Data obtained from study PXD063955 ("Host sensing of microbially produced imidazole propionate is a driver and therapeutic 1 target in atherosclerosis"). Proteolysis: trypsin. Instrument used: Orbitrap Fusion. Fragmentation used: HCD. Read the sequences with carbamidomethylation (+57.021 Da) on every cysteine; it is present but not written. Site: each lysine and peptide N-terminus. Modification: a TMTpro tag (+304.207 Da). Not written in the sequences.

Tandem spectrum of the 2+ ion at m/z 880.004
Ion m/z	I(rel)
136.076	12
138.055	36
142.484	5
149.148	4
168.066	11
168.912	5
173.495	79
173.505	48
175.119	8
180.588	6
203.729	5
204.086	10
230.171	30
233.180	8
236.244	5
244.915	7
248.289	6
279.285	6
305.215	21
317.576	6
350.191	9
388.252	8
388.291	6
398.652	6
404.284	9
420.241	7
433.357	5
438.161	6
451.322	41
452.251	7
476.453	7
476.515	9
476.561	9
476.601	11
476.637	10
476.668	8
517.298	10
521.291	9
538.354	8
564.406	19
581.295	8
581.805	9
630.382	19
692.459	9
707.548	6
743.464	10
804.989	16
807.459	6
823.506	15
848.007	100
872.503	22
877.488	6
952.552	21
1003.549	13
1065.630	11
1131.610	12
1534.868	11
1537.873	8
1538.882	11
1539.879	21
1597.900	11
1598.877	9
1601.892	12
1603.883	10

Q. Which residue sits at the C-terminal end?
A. Lysine [K].

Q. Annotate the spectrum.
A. {"y1 +K": 451.322, "y2 +L": 564.406, "y3 +Q": 692.459, "y4 +M": 823.506, "y5 +E": 952.552, "y6 +L": 1065.630, "b1 +M(+15.99)": 452.251, "b2 +E": 581.295, "b4 +IL": 807.459, "b2-CH4SO": 517.298, "b3-CH4SO": 630.382, "b4-CH4SO": 743.464, "b5-CH4SO": 872.503, "b6-CH4SO": 1003.549, "b7-CH4SO": 1131.610, "precursor-CH4SO++": 848.007, "cleaved tag": 305.215}

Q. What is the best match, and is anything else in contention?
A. M(+15.99)EILEMQLK
Confidence: 99%

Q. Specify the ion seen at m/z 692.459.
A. m/z 692.459 is labelled y3, which refers to the last 3 residues (QLK), charge 1+.

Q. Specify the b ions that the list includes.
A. b1, b2 and b4.

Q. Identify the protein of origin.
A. Tropomyosin alpha-4 chain (Tpm4, Q6IRU2), residues 105 to 113.